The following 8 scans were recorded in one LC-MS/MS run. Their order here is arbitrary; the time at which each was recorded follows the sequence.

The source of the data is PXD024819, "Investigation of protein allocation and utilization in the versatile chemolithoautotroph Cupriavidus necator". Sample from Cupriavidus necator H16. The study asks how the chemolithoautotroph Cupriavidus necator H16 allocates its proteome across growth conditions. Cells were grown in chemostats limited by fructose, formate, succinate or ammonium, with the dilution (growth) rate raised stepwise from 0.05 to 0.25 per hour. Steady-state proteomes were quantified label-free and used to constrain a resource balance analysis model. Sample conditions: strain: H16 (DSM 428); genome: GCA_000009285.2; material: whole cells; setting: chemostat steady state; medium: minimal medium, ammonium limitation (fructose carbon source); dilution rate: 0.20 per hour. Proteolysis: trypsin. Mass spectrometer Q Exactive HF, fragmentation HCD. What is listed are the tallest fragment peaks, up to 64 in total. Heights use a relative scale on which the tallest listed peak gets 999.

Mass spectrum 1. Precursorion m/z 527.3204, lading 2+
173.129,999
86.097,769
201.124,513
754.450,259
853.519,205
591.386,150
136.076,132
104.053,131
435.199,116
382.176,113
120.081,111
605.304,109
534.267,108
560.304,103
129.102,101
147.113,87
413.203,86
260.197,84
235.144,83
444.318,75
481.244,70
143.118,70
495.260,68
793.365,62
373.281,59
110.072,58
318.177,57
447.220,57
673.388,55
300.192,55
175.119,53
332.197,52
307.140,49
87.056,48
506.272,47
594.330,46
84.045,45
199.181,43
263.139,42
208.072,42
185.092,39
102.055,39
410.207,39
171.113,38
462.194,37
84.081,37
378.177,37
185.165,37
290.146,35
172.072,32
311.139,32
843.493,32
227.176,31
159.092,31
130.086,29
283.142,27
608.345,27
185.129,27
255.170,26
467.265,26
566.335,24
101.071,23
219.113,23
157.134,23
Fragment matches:
147.113	y1
260.197	y2
373.281	y3
444.318	y4
591.386	y5
754.450	y6
853.519	y7
201.124	b2
300.192	b3
129.102	y1-H2O
130.086	y1-NH3
173.129	a2
157.134	int(AL-CO)
185.129	int(AL)
199.181	int(LL-CO)
219.113	int(FA)
227.176	int(LL)
235.144	int(VY-CO)
263.139	int(VY)
283.142	int(YF-CO)
311.139	int(YF)
332.197	int(FAL)
382.176	int(YFA)
410.207	int(VYF)
481.244	int(VYFA)
495.260	int(YFAL)
84.081	immonium K-NH3
86.097	immonium L/I
120.081	immonium F
136.076	immonium Y
Putative peptide: SLVYFALLK
Probability: 99%
RT: 57.2 min

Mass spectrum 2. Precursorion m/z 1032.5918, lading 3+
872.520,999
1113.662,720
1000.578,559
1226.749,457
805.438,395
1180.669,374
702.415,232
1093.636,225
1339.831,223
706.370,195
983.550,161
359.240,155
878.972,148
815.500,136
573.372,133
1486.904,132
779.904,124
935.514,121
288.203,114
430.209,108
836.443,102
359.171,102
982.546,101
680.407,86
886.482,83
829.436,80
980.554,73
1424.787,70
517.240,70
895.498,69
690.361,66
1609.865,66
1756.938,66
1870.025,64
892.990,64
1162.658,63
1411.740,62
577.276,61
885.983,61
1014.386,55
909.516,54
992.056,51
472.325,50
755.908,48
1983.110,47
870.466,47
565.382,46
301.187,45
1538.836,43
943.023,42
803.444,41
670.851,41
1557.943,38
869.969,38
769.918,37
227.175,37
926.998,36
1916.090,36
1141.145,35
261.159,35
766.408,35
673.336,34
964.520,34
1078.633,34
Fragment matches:
288.203	y2
359.240	y3
472.325	y4
573.372	y5
702.415	y6
815.500	y7
872.520	y8
1000.578	y9
1113.662	y10
1226.749	y11
1339.831	y12
1486.904	y13
1557.943	y14
1916.090	y17
565.382	b5
680.407	b6
909.516	b9
980.554	b10
1093.636	b11
1180.669	b12
1424.787	b14
1538.836	b15
769.918	b15(2+)
1609.865	b16
805.438	b16(2+)
1756.938	b17
878.972	b17(2+)
1870.025	b18
935.514	b18(2+)
1983.110	b19
992.056	b19(2+)
1141.145	b22(2+)
983.550	y9-NH3
1162.658	b12-H2O
869.969	b17-H2O(2+)
870.466	b17-NH3(2+)
926.998	b18-NH3(2+)
227.175	int(LI)
261.159	int(FL)
359.171	int(PFN)
430.209	int(PFNA)
577.276	int(PFNAF)
690.361	int(PFNAFL)
Putative peptide: VVPLRN[+0.9840]TGAALSPFNAFLILQGIETLALR
Probability: 98%
RT: 86.5 min

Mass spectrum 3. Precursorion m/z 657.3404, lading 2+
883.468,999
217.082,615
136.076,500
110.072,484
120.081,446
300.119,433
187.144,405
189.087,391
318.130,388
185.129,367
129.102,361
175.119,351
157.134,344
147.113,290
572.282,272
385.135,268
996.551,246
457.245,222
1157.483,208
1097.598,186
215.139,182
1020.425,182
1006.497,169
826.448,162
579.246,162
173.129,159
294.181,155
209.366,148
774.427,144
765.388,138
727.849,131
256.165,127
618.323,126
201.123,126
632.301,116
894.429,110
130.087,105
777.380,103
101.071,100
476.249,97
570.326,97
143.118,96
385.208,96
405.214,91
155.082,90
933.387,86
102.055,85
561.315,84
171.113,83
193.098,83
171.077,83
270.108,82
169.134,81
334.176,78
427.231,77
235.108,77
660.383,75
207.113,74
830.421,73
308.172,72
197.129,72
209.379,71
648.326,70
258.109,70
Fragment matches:
147.113	y1
294.181	y2
457.245	y3
570.326	y4
826.448	y7
883.468	y8
996.551	y9
1097.598	y10
217.082	b2
318.130	b3
129.102	y1-H2O
130.087	y1-NH3
405.214	y7-NH3(2+)
300.119	b3-H2O
189.087	a2
143.118	int(LG-CO)
171.113	int(LG)
187.144	int(TL-CO)
197.129	int(TL-H2O)
215.139	int(TL)
476.249	int(AQIY)
101.071	immonium Q
102.055	immonium E
120.081	immonium F
136.076	immonium Y
Putative peptide: SETLGGAQIYFK
Probability: 99%
RT: 41.6 min

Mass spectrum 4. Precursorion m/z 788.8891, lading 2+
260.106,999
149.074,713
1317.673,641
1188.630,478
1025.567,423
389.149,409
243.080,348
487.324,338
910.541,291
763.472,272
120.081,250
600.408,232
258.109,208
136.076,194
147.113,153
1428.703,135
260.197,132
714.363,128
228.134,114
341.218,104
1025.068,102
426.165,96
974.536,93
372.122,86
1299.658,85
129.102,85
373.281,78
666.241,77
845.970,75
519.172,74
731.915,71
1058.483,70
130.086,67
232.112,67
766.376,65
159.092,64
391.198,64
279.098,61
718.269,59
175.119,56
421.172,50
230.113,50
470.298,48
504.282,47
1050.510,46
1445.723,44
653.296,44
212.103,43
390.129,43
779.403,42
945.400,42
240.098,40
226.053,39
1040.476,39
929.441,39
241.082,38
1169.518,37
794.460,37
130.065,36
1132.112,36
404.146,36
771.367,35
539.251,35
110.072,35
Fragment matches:
147.113	y1
260.197	y2
373.281	y3
487.324	y4
600.408	y5
763.472	y6
910.541	y7
1025.567	y8
1188.630	y9
1317.673	y10
1445.723	y11
260.106	b2
389.149	b3
129.102	y1-H2O
130.086	y1-NH3
470.298	y4-NH3
504.282	y8-H2O(2+)
1299.658	y10-H2O
1428.703	y11-NH3
714.363	y11-H2O(2+)
243.080	b2-NH3
372.122	b3-NH3
232.112	a2
228.134	int(IN)
230.113	int(QE-CO)
240.098	int(QE-H2O)
258.109	int(QE)
279.098	int(YD)
341.218	int(INL)
391.198	int(YIN)
421.172	int(QEY)
426.165	int(YDF)
539.251	int(DFYI)
120.081	immonium F
136.076	immonium Y
Putative peptide: MQEYDFYINLLK
Probability: 99%
RT: 60.3 min

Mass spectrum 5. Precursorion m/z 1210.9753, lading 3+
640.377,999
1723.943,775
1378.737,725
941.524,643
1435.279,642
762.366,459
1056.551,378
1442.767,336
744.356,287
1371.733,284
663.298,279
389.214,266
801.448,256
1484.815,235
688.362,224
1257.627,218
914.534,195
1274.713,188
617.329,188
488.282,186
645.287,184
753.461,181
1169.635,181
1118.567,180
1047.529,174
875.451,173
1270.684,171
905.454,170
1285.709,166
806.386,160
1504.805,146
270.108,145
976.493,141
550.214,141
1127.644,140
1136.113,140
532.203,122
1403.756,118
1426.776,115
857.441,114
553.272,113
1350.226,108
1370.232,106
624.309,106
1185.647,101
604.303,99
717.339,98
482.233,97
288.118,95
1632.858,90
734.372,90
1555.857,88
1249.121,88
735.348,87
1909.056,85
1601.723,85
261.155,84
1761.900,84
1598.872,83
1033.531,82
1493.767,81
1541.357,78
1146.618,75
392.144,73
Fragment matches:
640.377	y6
753.461	y7
941.524	y9
1056.551	y10
1169.635	y11
1270.684	y12
1371.733	y13
1442.767	y14
1555.857	y15
1723.943	y17
1909.056	y19
1136.113	y22(2+)
1185.647	y23(2+)
1285.709	y25(2+)
1350.226	y26(2+)
1378.737	y27(2+)
1435.279	y28(2+)
1484.815	y29(2+)
1541.357	y30(2+)
1598.872	y31(2+)
288.118	b3
550.214	b5
663.298	b6
762.366	b7
875.451	b8
1370.232	y27-NH3(2+)
1426.776	y28-NH3(2+)
270.108	b3-H2O
532.203	b5-H2O
645.287	b6-H2O
744.356	b7-H2O
857.441	b8-H2O
734.372	a7
392.144	int(EFD)
Putative peptide: GTEFDLVIGESLVNFTGKPAIATTIN[+0.9840]GMLPGPTLR
Probability: 99%
RT: 72.7 min

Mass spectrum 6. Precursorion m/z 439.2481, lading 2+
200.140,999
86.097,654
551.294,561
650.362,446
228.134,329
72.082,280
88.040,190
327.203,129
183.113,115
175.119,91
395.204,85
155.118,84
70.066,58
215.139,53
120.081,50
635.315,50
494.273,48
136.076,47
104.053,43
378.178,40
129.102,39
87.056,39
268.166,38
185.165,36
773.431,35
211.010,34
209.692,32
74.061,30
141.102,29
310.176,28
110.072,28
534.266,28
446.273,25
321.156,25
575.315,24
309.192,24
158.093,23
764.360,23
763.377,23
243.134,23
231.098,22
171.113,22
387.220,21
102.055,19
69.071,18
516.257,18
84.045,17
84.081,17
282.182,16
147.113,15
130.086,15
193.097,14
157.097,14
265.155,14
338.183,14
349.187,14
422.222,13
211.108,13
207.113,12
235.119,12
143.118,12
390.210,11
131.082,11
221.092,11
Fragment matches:
175.119	y1
338.183	y2
395.204	y3
494.273	y4
551.294	y5
650.362	y6
228.134	b2
327.203	b3
158.093	y1-NH3
321.156	y2-NH3
378.178	y3-NH3
534.266	y5-NH3
211.108	b2-NH3
309.192	b3-H2O
310.176	b3-NH3
87.056	a1
200.140	a2
129.102	int(VG-CO)
157.097	int(VG)
193.097	int(GY-CO)
221.092	int(GY)
72.082	immonium V
86.097	immonium L/I
136.076	immonium Y
Putative peptide: NLVGVGYR
Probability: 99%
RT: 30.0 min

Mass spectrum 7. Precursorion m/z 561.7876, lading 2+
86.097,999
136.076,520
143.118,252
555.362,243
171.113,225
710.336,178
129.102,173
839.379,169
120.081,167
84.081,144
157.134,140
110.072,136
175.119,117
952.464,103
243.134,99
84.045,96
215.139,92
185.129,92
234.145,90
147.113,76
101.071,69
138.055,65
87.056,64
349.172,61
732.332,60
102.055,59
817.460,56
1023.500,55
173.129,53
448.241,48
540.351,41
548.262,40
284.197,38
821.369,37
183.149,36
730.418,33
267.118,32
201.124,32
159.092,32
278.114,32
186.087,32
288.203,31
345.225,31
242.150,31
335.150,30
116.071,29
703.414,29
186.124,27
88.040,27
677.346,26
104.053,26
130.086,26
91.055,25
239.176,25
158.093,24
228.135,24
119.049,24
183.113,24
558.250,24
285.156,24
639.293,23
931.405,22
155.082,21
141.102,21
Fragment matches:
147.113	y1
234.145	y2
349.172	y3
448.241	y4
710.336	y6
839.379	y7
952.464	y8
1023.500	y9
171.113	b2
284.197	b3
129.102	y1-H2O
130.086	y1-NH3
821.369	y7-H2O
143.118	a2
157.134	int(AI-CO)
185.129	int(AI)
215.139	int(IE-CO)
243.134	int(IE)
84.045	immonium E-H2O
84.081	immonium K-NH3
86.097	immonium L/I
88.040	immonium D
102.055	immonium E
120.081	immonium F
Putative peptide: VAIEFDVDSK
Probability: 99%
RT: 40.6 min

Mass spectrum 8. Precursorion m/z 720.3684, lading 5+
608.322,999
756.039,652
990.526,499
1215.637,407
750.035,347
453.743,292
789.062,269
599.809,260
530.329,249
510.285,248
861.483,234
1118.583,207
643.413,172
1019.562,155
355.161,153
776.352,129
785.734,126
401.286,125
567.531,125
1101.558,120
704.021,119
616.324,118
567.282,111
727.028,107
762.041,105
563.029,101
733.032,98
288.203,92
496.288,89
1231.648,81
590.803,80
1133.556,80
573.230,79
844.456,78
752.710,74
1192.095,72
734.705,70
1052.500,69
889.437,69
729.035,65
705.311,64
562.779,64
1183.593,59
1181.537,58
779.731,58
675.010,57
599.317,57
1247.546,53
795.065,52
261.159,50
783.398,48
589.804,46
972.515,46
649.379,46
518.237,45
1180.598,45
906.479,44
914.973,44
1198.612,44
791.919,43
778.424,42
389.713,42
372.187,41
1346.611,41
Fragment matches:
288.203	y2
401.286	y3
530.329	y4
643.413	y5
861.483	y6
990.526	y7
1118.583	y8
1215.637	y9
608.322	y9(2+)
649.379	b5
778.424	b6
389.713	b6(2+)
906.479	b7
453.743	b7(2+)
1019.562	b8
510.285	b8(2+)
1231.648	b10
616.324	b10(2+)
791.919	b13(2+)
914.973	b15(2+)
675.010	b17(3+)
704.021	b18(3+)
733.032	b19(3+)
762.041	b20(3+)
1192.095	b21(2+)
795.065	b21(3+)
844.456	y6-NH3
972.515	y7-H2O
1101.558	y8-NH3
1198.612	y9-NH3
599.317	y9-H2O(2+)
599.809	y9-NH3(2+)
355.161	int(PQE)
573.230	int(PQEW[+31.9898])
Putative peptide: IREIHEQIPDTHLVM[+15.9949]HGSSSVPQEW[+31.9898]LEIIR
Probability: 90%
RT: 43.1 min